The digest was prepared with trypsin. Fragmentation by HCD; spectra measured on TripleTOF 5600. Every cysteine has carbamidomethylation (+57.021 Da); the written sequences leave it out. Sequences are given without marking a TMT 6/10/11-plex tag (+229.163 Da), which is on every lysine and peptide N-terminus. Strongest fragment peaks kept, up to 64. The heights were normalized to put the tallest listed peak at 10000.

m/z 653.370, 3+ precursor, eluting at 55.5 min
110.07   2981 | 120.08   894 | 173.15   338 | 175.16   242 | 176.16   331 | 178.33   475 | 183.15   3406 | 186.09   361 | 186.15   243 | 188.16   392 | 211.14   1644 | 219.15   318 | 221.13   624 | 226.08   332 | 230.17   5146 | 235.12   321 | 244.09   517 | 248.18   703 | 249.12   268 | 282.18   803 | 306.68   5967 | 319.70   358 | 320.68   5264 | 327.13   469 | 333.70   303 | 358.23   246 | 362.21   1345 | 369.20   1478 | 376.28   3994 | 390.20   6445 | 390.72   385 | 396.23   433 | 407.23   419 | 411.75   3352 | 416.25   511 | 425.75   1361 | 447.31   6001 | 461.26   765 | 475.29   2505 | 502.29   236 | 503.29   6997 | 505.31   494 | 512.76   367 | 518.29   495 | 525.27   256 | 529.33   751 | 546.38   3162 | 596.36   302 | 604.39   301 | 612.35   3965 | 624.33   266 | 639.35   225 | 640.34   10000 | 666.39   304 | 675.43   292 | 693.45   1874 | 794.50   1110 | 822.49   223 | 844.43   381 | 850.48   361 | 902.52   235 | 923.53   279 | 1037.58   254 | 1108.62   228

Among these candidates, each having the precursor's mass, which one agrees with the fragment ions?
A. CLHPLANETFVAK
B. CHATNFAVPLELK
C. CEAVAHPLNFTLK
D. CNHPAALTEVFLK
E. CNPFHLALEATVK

Choose A, CLHPLANETFVAK. The b and y ions that match come to 17 for A, 2 for B, 2 for C, 2 for D and 2 for E.

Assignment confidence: 99%
Ions assigned:
376.28,y1
447.31,y2
546.38,y3
693.45,y4
794.50,y5
923.53,y6
1037.58,y7
1108.62,y8
390.20,b1
503.29,b2
640.34,b3
320.68,b3^2
369.20,b4^2
850.48,b5
425.75,b5^2
461.26,b6^2
518.29,b7^2
624.33,b9-H2O^2
362.21,a1
475.29,a2
612.35,a3
822.49,a5
183.15,internal-PL-CO
186.09,internal-AN
211.14,internal-PL
221.13,internal-TF-CO
226.08,internal-NE-H2O
235.12,internal-HP
244.09,internal-NE
249.12,internal-TF
282.18,internal-PLA
396.23,internal-PLAN
525.27,internal-PLANE
110.07,imm H
120.08,imm F
230.17,tag ion